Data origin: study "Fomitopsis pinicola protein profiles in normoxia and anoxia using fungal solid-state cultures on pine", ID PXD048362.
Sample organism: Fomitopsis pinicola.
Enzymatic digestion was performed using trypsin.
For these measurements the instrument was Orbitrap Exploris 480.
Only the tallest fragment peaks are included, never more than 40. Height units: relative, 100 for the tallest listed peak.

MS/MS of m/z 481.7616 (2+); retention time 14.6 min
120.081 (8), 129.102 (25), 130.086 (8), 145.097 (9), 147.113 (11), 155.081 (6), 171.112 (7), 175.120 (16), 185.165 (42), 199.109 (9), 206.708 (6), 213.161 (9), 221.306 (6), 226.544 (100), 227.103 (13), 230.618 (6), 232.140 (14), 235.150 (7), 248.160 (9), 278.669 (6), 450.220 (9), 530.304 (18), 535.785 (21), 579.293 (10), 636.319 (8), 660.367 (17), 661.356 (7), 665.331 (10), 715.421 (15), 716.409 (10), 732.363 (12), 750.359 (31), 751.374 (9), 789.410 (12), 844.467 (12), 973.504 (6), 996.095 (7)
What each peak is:
y1 +K: 147.113
y2 +T: 248.160
y4 +SD: 450.220
y6 +SV: 636.319
y7 +N: 750.359
b2 +LV: 213.161
y1-H2O: 129.102
y1-NH3: 130.086
a2: 185.165
Sequence: LVNSVSDTK 99%
Formula: C40H71N11O16; Calculated mass: 961.5080 Da; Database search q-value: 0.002; Order not fixed by the main ion series: L1-V2, S4-V5, S6-D7
Further peaks fit a co-eluting peptide: IGDSPEEGKGGQIR (3+), giving b2 171.112, y1 175.120, y5 530.304, y7 715.421, y8 844.467, y9 973.504